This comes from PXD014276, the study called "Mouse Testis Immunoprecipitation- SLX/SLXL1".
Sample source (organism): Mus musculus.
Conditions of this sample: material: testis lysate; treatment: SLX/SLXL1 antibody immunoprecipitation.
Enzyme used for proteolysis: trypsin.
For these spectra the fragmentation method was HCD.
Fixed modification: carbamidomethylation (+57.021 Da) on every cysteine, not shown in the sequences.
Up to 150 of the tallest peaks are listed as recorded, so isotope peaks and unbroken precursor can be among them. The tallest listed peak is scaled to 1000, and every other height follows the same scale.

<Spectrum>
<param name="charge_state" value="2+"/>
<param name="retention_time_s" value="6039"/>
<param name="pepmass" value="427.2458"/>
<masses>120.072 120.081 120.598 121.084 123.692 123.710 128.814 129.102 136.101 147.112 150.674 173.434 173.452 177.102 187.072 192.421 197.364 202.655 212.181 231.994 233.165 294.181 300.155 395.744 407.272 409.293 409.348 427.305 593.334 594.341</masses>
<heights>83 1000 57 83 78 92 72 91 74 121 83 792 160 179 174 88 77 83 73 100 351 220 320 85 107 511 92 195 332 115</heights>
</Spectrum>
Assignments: none
Matches: none found